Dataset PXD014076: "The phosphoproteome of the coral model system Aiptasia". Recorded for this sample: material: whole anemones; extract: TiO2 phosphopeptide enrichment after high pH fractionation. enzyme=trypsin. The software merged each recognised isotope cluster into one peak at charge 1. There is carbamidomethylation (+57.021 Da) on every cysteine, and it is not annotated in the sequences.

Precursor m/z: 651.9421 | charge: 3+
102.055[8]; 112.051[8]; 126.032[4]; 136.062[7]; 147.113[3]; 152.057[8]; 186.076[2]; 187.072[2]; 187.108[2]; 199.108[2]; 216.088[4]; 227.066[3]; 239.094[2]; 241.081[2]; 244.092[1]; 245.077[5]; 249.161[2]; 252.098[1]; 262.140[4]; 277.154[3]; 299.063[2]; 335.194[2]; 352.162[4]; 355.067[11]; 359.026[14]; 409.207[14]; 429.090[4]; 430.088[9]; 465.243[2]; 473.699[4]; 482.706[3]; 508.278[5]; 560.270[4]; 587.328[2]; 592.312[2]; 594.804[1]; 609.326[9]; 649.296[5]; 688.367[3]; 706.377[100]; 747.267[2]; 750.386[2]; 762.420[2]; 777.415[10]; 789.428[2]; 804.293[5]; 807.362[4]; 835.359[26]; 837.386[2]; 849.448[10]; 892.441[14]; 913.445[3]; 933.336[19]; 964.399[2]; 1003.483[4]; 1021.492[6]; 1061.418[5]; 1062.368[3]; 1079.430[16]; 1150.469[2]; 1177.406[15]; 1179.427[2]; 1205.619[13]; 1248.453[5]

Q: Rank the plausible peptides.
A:
* DVHLS[Phospho]DGEEDAPTVFDK (confident)

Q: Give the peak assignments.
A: y6 = 706.377; b8-H3PO4 = 835.359; b8 = 933.336; b10-H3PO4 = 1079.430; b10 = 1177.406; y3 = 409.207; y8 = 892.441; y7 = 777.415; y5 = 609.326; Imm-E = 102.055; y9 = 1021.492; b6-H3PO4 = 649.296; y4 = 508.278; b11 = 1248.453; int ED = 245.077; b7 = 804.293; y9-H2O = 1003.483; int PTVFD = 560.270; y2 = 262.140; b3 = 352.162; b9-H3PO4++ = 482.706; int ED-H2O = 227.066; y1 = 147.113; y6-H2O = 688.367; b6 = 747.267; int PT = 199.108; int GE = 187.072; b11-H3PO4 = 1150.469; b9-H3PO4 = 964.399; b4 = 465.243; a2 = 187.108

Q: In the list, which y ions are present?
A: y1, y2, y3, y4, y5, y6, y7, y8 and y9.

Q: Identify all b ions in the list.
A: b3, b4, b6, b7, b8, b10 and b11.